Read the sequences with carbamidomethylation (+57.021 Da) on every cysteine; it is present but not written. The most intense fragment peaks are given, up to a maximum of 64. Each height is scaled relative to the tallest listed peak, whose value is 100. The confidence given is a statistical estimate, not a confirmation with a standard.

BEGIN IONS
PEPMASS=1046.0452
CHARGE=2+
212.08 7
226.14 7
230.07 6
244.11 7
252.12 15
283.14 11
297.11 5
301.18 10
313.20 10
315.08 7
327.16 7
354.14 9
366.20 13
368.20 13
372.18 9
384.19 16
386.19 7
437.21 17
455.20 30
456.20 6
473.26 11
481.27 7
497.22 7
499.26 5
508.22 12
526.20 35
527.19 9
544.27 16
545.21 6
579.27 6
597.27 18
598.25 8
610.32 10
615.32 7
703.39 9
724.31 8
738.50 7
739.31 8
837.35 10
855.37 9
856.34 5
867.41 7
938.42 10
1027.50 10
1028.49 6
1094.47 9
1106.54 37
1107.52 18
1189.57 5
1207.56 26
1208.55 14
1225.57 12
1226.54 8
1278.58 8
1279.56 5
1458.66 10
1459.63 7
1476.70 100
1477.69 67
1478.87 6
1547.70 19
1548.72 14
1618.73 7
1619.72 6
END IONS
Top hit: AASAATAAPTATPAAQESGTIPK[Label:13C(6)15N(2)] (99%)
Mods: a heavy SILAC label on K23 | Protein: Alkyldihydroxyacetonephosphate synthase, peroxisomal (AGPS, O00116) | Residues: 63-85 | Observed mass: 2090.076 Da | Residues whose order the peaks leave open: A1-S3, P9-T10, P13-A14, S18-I21, P22-K23
Explained peaks: 212.08 (b3-H2O); 230.07 (b3); 252.12 (y2); 283.14 (b4-H2O); 301.18 (b4); 354.14 (b5-H2O); 372.18 (b5); 455.20 (b6-H2O); 456.20 (b6-H2O+i); 473.26 (b6); 526.20 (b7-H2O); 527.19 (b7-H2O+i); 544.27 (b7); 545.21 (b7+i); 597.27 (b8-H2O); 598.25 (b8-H2O+i); 610.32 (y6); 615.32 (b8); 739.31 (y7); 867.41 (y8); 938.42 (y9); 1106.54 (y11); 1107.52 (y11+i); 1189.57 (y12-H2O); 1207.56 (y12); 1208.55 (y12+i); 1278.58 (y13); 1279.56 (y13+i); 1458.66 (y15-H2O); 1476.70 (y15); 1477.69 (y15+i); 1547.70 (y16); 1548.72 (y16+i); 1618.73 (y17); 1619.72 (y17+i)

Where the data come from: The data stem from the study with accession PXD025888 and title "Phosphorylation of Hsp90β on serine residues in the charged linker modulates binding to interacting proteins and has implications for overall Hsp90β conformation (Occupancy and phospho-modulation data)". The biological source of the sample is Homo sapiens. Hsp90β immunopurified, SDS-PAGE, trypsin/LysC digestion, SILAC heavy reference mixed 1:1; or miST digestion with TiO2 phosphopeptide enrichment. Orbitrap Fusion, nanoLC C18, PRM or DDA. Mass spectrometer used: Orbitrap Fusion. The fragment scans are low resolution (about ±0.5 m/z).